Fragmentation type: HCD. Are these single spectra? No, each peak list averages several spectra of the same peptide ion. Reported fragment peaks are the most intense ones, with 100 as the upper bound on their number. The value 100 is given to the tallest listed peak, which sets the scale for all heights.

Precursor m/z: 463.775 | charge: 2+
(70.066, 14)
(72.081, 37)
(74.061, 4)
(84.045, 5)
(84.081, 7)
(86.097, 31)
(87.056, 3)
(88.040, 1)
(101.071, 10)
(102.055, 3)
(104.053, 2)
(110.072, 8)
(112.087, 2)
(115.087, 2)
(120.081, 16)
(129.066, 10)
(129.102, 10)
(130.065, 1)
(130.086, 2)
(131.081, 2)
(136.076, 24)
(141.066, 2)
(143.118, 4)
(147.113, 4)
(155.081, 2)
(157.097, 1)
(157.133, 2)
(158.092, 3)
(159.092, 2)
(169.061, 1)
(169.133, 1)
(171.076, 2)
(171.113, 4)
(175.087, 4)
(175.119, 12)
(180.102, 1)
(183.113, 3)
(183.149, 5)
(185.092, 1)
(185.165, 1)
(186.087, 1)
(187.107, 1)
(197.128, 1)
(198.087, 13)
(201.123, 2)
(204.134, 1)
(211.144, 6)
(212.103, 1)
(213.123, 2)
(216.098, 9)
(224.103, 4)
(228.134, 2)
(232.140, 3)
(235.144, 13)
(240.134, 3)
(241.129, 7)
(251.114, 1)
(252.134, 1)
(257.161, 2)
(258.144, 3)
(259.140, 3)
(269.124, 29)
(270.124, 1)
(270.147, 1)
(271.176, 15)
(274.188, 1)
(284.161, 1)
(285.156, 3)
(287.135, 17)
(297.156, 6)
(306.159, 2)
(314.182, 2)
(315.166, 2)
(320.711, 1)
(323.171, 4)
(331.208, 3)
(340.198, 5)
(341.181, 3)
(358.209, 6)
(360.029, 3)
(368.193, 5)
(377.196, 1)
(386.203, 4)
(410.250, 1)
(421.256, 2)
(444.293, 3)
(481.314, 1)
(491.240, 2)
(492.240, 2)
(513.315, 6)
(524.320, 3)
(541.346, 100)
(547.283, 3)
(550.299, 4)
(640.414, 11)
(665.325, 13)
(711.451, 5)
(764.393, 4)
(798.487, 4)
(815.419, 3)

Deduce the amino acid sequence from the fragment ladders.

Precursor m/z 463.775, charge 2+, neutral mass 925.535 Da.

y ladder, read from the C-terminal end, beginning with water plus a proton (19.018):
y1 175.119: +156.101 = R
y2 232.140: +57.021 = G
y3 331.208: +99.068 = V
y4 444.293: +113.085 = L/I
y5 541.346: +97.053 = P
y6 640.414: +99.068 = V
y7 711.451: +71.037 = A
y8 798.487: +87.036 = S
The gap from the last y ion to the whole peptide (MH+) is 128.06, which corresponds to maybe Q, or A + G; order not shown

b ions, from the N-terminus, starting at a proton (1.007):
b 129.066: +128.059 = maybe Q, or A + G; order not shown
b 216.098: +87.032 = S
b 287.135: +71.037 = A
b 386.203: +99.068 = V

Together the steps give <gap 128.059>SAVPLVGR, with each open stretch written as its mass. L = Leu or Ile.

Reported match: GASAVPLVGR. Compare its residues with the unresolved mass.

128.059 = GA (calculated 128.059)
The whole peptide comes to 925.535 Da, against 925.535 measured.

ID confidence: 0.99
Marked peaks: 70.066 -> immonium P, 72.081 -> immonium V, 86.097 -> immonium L/I, 101.071 -> a_2, 112.087 -> immonium R-NH3, 129.066 -> b_2, 129.102 -> internal VG-CO, 143.118 -> internal AV-CO, 157.097 -> internal VG, 158.092 -> y_1-NH3, 169.133 -> internal VP-CO, 171.113 -> internal AV, 175.119 -> y_1, 183.149 -> internal PL-CO, 197.128 -> internal VP, 198.087 -> b_3-H2O, 211.144 -> internal PL, 216.098 -> b_3, 232.140 -> y_2, 240.134 -> internal SAV-H2O, 258.144 -> internal SAV, 259.140 -> a_4, 269.124 -> b_4-H2O, 270.124 -> b_4-H2O 13C, 271.176 -> y_5^2, 287.135 -> b_4, 314.182 -> y_3-NH3, 320.711 -> y_6^2, 331.208 -> y_3, 358.209 -> a_5, 368.193 -> b_5-H2O, 386.203 -> b_5, 444.293 -> y_4, 524.320 -> y_5-NH3, 541.346 -> y_5, 640.414 -> y_6, 711.451 -> y_7, 798.487 -> y_8